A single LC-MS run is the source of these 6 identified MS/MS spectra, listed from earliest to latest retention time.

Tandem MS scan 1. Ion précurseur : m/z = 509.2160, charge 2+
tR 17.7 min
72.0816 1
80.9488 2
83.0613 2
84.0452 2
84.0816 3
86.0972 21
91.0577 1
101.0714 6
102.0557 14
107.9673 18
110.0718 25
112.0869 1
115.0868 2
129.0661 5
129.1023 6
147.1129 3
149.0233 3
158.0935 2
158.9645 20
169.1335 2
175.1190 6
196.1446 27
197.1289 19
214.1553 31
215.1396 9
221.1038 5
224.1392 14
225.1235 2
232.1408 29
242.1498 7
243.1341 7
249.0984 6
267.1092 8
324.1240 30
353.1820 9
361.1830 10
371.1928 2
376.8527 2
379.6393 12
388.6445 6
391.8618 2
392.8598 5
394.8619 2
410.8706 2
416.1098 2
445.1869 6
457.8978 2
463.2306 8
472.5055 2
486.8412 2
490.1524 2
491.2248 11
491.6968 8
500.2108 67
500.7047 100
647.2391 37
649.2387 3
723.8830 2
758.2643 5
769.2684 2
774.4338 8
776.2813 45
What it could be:
* QIEHC[+45.9877]EGR	fairly high, 90%
Source protein: Desmoplakin (DSP, P15924); Residues: 678-685; Species: Homo sapiens; Precursor neutral mass: 1016.417 Da
Ions assigned: 500.70: p-NH3++ | 500.21: p-H2O++ | 776.28: y(6)+ | 647.24: y(5)+ | 214.16: a(2)+ | 324.12: y(5)++ | 232.14: y(2)+ | 110.07: imm(H) | 86.10: imm(L/I) | 102.06: imm(E) | 224.14: b(2)-H2O+ | 379.64: y(6)-H2O++ | 491.22: b(4)-NH3+ | 361.18: y(3)+ | 353.18: b(3)-H2O+ | 215.14: IE-CO internal | 267.11: EH internal | 242.15: b(2)+ | 243.13: IE internal | 101.07: a(1)+ | 249.10: EH-H2O internal | 175.12: y(1)+ | 388.64: y(6)++ | 445.19: y(7)++ | 758.26: y(6)-H2O+ | 225.12: b(2)-NH3+ | 84.05: imm(E-H2O) | 769.27: b(6)-NH3+ | 371.19: b(3)+ | 158.09: y(1)-NH3+ | 112.09: imm(R-NH3)

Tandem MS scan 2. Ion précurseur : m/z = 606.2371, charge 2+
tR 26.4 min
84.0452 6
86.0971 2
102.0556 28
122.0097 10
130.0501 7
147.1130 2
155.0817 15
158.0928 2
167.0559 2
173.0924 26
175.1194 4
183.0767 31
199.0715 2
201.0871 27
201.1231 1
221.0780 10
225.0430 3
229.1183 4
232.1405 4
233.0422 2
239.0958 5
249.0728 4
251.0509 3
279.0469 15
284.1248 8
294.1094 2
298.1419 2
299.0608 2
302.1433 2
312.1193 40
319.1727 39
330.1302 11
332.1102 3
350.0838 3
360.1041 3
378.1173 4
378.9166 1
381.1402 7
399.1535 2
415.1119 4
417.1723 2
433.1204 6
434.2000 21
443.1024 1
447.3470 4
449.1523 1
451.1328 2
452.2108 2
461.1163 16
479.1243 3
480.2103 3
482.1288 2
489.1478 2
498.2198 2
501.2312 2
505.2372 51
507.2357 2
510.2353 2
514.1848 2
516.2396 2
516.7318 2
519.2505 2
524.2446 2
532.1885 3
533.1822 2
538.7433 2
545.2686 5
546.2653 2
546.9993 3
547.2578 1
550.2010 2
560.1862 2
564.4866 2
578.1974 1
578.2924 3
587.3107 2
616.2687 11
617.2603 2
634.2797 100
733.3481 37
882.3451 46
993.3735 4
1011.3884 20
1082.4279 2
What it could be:
* EAEC[+45.9877]VEADSGR	fairly high, 90%
Precursor neutral mass: 1210.460 Da
Ions assigned: 634.28: y(6)+ | 505.24: y(5)+ | 882.35: y(8)+ | 312.12: b(3)-H2O+ | 319.17: y(3)+ | 733.35: y(7)+ | 183.08: b(2)-H2O+ | 102.06: a(1)+ | 201.09: b(2)+ | 173.09: a(2)+ | 434.20: y(4)+ | 1011.39: y(9)+ | 461.12: b(4)-H2O+ | 279.05: EC[+45.9877] internal | 330.13: b(3)+ | 616.27: y(6)-H2O+ | 221.08: C[+45.9877]V-CO internal | 84.05: imm(E-H2O) | 175.12: y(1)+ | 229.12: VE internal | 249.07: C[+45.9877]V internal | 378.12: EC[+45.9877]V internal | 232.14: y(2)+ | 993.37: y(9)-H2O+ | 350.08: AEC[+45.9877] internal | 360.10: EC[+45.9877]V-H2O internal | 479.12: b(4)+ | 251.05: EC[+45.9877]-CO internal | 560.19: b(5)-H2O+ | 1082.43: y(10)+ | 302.14: y(3)-NH3+ | 451.13: a(4)+ | 550.20: a(5)+ | 417.17: y(4)-NH3+ | 158.09: y(1)-NH3+ | 449.15: AEC[+45.9877]V internal | 578.20: b(5)+ | 201.12: VE-CO internal

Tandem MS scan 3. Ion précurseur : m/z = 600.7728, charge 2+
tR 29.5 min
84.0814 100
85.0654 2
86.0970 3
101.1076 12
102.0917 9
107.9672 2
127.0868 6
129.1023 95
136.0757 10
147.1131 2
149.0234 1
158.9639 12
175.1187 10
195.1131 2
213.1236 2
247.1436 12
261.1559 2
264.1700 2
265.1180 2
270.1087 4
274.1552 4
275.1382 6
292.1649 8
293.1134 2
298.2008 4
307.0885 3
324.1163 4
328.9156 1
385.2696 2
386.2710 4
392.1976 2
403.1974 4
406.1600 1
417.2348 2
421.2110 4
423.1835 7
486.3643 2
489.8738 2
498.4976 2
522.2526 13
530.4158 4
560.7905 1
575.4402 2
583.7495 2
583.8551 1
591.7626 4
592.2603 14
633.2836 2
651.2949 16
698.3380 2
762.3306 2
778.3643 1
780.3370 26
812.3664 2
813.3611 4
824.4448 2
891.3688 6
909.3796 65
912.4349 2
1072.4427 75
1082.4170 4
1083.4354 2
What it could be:
* KYEEEVVC[+45.9877]R	fairly high, 90%
Source protein: Keratin, type II cuticular Hb4 (KRT84, Q9NSB2); Residues: 252-260; Species: Homo sapiens; Precursor neutral mass: 1199.531 Da
Ions assigned: 84.08: imm(K-NH3) | 1072.44: y(8)+ | 909.38: y(7)+ | 780.34: y(6)+ | 651.29: y(5)+ | 592.26: p-NH3++ | 522.25: y(4)+ | 101.11: a(1)+ | 175.12: y(1)+ | 136.08: imm(Y) | 292.16: b(2)+ | 423.18: y(3)+ | 275.14: b(2)-NH3+ | 891.37: y(7)-H2O+ | 403.20: b(3)-H2O+ | 324.12: y(2)+ | 421.21: b(3)+ | 274.16: b(2)-H2O+ | 591.76: p-H2O++ | 307.09: y(2)-NH3+ | 264.17: a(2)+ | 293.11: YE internal | 265.12: YE-CO internal | 762.33: y(6)-H2O+ | 633.28: y(5)-H2O+ | 778.36: b(6)+ | 406.16: y(3)-NH3+

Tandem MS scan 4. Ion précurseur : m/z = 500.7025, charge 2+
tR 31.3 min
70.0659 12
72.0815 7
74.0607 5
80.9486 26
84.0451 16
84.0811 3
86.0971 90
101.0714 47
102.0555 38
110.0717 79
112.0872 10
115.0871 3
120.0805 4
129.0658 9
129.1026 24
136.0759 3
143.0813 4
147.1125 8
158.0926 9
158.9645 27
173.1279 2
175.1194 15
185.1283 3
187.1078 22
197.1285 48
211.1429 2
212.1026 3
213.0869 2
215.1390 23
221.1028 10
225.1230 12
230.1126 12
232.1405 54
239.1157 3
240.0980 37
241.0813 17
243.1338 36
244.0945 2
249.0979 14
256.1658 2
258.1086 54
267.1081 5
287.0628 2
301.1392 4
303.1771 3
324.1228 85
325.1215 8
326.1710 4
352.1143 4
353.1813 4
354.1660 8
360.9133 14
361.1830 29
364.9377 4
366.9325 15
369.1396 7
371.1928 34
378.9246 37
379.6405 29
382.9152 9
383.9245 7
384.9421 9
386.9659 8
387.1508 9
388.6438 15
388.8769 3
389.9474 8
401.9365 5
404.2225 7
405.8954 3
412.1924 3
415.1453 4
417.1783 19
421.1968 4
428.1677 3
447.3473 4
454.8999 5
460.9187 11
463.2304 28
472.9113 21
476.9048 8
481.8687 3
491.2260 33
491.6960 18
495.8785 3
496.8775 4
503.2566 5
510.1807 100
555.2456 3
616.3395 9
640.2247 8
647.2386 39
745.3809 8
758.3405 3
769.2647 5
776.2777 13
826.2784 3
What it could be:
* [-17.0265]-QIEHC[+45.9877]EGR	fairly high, 90%
Source protein: Desmoplakin (DSP, P15924); Residues: 678-685; Species: Homo sapiens; Precursor neutral mass: 999.390 Da
Ions assigned: 510.18: y(4)+ | 86.10: imm(L/I) | 324.12: y(5)++ | 110.07: imm(H) | 232.14: y(2)+ | 197.13: a(2)+ | 101.07: imm(Q) | 647.24: y(5)+ | 102.06: imm(E) | 243.13: IE internal | 491.23: b(4)+ | 379.64: y(6)-H2O++ | 361.18: y(3)+ | 463.23: a(4)+ | 215.14: IE-CO internal | 491.70: p-H2O++ | 84.05: a(1)+ | 175.12: y(1)+ | 388.64: y(6)++ | 249.10: EH-H2O internal | 776.28: y(6)+ | 225.12: b(2)+ | 112.09: imm(R-NH3) | 158.09: y(1)-NH3+ | 640.22: b(5)+ | 354.17: b(3)+ | 769.26: b(6)+ | 267.11: EH internal | 326.17: a(3)+ | 826.28: b(7)+ | 239.12: EH-CO internal | 287.06: HC[+45.9877] internal

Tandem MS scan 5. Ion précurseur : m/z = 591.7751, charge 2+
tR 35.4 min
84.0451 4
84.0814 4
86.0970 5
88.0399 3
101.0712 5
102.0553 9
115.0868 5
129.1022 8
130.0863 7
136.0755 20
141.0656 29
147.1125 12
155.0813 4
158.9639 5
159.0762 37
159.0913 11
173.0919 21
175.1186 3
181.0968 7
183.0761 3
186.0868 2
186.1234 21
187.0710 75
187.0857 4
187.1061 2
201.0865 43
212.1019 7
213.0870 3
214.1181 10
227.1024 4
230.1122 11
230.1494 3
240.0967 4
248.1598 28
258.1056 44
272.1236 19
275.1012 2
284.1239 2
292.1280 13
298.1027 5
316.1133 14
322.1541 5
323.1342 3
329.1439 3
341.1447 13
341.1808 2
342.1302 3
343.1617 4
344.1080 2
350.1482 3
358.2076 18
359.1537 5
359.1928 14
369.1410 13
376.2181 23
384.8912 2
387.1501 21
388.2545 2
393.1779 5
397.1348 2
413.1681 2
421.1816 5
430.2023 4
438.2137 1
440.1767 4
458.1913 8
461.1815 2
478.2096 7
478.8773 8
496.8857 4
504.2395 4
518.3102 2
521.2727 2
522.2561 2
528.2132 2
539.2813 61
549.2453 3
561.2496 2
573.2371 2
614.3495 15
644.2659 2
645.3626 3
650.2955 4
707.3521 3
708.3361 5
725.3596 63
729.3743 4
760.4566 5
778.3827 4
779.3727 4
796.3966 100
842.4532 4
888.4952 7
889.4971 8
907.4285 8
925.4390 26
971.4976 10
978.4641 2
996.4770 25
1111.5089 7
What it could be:
* ADAEAWYQTK	high, 99%
Calculated monoisotopic mass: 1181.5353 Da; Explained intensity: 78%; Source protein: Keratin, type II cuticular Hb4 (KRT84, Q9NSB2); Residues: 350-359; Species: Homo sapiens; Precursor neutral mass: 1181.536 Da; Residues the ladder does not order: none
Ions assigned: 796.40: y(6)+ | 187.07: b(2)+ | 725.36: y(5)+ | 539.28: y(4)+ | 258.11: b(3)+ | 201.09: AE internal | 159.08: a(2)+ | 248.16: y(2)+ | 925.44: y(7)+ | 996.48: y(8)+ | 376.22: y(3)+ | 173.09: AE-CO internal | 387.15: b(4)+ | 136.08: imm(Y) | 272.12: AEA internal | 358.21: y(3)-H2O+ | 359.19: y(3)-NH3+ | 316.11: DAE internal | 369.14: b(4)-H2O+ | 292.13: YQ internal | 147.11: y(1)+ | 230.11: a(3)+ | 159.09: imm(W) | 102.06: imm(E) | 458.19: b(5)+ | 907.43: y(7)-H2O+ | 129.10: y(1)-H2O+ | 478.21: WYQ internal | 1111.51: y(9)+ | 130.09: y(1)-NH3+ | 101.07: imm(Q) | 359.15: a(4)+ | 393.18: YQT internal | 708.34: y(5)-NH3+ | 298.10: DAE-H2O internal | 322.15: WY-CO internal | 440.18: b(5)-H2O+ | 84.08: imm(K-NH3) | 240.10: b(3)-H2O+ | 778.38: y(6)-H2O+ | 779.37: y(6)-NH3+ | 84.05: imm(E-H2O) | 230.15: y(2)-H2O+ | 350.15: WY internal | 183.08: AE-H2O internal | 88.04: imm(D) | 707.35: y(5)-H2O+ | 549.25: AWYQ internal | 644.27: b(6)+ | 521.27: y(4)-H2O+ | 522.26: y(4)-NH3+ | 978.46: y(8)-H2O+

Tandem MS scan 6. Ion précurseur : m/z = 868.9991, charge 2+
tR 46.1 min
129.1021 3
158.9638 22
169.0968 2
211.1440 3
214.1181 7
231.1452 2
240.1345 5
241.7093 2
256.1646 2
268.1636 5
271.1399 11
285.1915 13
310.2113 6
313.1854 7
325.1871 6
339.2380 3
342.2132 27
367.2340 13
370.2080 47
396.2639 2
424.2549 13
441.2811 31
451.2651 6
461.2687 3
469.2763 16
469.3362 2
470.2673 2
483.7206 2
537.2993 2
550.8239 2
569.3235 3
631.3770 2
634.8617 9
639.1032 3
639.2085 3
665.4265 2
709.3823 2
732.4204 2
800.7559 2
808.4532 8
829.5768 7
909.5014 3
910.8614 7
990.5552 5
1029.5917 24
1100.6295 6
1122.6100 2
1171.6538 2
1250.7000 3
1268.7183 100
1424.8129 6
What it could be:
* VGGVGVPAAPSITAVTVNK	high, 99%
Calculated monoisotopic mass: 1735.9832 Da; Explained intensity: 75%; Source protein: Keratin, type II cuticular Hb4 (KRT84, Q9NSB2); Residues: 126-144; Species: Homo sapiens; Precursor neutral mass: 1735.984 Da; Residues the ladder does not order: V1-G3, P10-I12, A14-V15, T16-K19
Ions assigned: 1268.72: y(13)+ | 370.21: b(5)+ | 441.28: a(6)+ | 342.21: y(3)-H2O+ | 1029.59: y(10)+ | 469.28: b(6)+ | 285.19: a(4)+ | 271.14: GGVG internal | 634.86: y(13)++ | 214.12: b(3)+ | 313.19: b(4)+ | 325.19: GVPA internal | 1424.81: y(15)+ | 1100.63: y(11)+ | 451.27: b(6)-H2O+ | 268.16: VPA internal | 240.13: PAA internal | 461.27: y(4)+ | 129.10: a(2)+ | 1250.70: y(13)-H2O+ | 169.10: PA internal | 537.30: PAAPSI internal | 732.42: y(7)+ | 631.38: y(6)+ | 256.16: VGV internal | 1171.65: y(12)+ | 550.82: y(11)++

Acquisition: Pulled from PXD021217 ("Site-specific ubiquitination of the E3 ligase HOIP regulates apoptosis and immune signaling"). Species of origin: Homo sapiens. Recorded for this sample: strain: HEK293T; material: cells; extract: GST-linear TUBE pulldown, in-gel tryptic digest. Digestion enzyme: trypsin. Setup: Q Exactive, HCD.